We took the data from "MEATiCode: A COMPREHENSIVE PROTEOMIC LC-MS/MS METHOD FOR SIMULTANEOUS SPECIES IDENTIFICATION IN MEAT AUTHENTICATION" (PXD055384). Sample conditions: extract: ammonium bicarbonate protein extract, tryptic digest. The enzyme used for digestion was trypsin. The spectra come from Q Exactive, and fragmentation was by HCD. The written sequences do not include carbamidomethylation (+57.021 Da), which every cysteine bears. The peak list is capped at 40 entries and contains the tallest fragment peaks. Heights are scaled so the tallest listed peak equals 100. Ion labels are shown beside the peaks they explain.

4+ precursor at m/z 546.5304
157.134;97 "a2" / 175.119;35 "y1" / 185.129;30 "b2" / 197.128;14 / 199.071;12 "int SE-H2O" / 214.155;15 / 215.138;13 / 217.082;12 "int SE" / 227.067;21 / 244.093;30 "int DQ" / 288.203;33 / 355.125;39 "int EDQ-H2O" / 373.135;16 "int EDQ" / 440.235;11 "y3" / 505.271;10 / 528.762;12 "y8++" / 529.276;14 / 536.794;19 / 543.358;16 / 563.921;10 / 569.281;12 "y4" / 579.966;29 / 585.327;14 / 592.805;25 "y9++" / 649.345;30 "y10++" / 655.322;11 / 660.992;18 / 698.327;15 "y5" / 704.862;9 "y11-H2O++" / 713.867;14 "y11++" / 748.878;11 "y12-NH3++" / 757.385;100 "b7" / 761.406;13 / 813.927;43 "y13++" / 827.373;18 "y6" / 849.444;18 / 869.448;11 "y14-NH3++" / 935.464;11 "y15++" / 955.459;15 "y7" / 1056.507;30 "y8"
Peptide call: ALEDQLSEIKTKEEEHQR, 99%
Modifications: none | Monoisotopic mass: 2182.0866 Da | Mass error: +2.7 ppm | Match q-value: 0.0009 | Precursor neutral mass: 2182.092 Da